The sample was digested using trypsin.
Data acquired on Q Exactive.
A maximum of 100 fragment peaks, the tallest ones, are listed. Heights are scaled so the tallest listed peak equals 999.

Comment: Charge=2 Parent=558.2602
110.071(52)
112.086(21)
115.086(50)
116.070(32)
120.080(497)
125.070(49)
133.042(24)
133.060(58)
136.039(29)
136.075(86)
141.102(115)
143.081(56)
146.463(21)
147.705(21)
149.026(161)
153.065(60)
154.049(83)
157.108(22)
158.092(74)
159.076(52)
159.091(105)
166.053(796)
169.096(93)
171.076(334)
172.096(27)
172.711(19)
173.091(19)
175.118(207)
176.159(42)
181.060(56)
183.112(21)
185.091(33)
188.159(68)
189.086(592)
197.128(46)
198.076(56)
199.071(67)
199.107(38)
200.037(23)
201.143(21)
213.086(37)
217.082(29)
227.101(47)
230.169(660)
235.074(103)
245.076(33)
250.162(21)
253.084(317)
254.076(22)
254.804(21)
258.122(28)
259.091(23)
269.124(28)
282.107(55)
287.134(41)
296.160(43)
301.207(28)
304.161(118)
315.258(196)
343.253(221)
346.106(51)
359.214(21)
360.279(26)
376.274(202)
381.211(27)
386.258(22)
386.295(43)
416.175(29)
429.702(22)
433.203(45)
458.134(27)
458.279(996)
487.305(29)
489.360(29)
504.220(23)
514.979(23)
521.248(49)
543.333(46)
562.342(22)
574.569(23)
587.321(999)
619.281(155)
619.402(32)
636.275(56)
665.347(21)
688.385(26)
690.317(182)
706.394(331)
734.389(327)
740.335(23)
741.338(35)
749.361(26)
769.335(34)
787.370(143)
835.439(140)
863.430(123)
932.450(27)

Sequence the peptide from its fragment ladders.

The precursor, m/z 558.2602 with charge state 2+, has neutral mass 1114.506 Da.

Series: b; read from: N-terminus; start: a proton (1.007):
b1 343.253: +342.246 = L/I with the terminal +229.16
b2 458.279: +115.026 = D
b3 587.321: +129.042 = E
b4 734.389: +147.068 = F
b5 863.430: +129.041 = E
How far from the last b ion to MH+ minus water? 234.07 = tentatively M(+15.99) + S, order unknown

Together the steps give [TMT6plex]-LDEFE(234.07 Da), with each open stretch written as its mass. Leu and Ile weigh the same, so both are written L.

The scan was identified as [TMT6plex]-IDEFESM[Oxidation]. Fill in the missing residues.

234.07: SM[Oxidation], 234.067 by calculation
Its calculated mass is 1114.506 Da, and the precursor gives 1114.506.

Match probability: 99%
Assigned peaks: immonium F (120.080), y1+ (166.053), y2-CH4SO+ (189.086), int(ES-H2O) (199.071), int(ES) (217.082), whole tag (230.169), y2-H2O+ (235.074), int(DE) (245.076), y2+ (253.084), a1+ (315.258), b1+ (343.253), b2+ (458.279), b3+ (587.321), a4+ (706.394), b4+ (734.389), a5+ (835.439), b5+ (863.430), b6-H2O+ (932.450)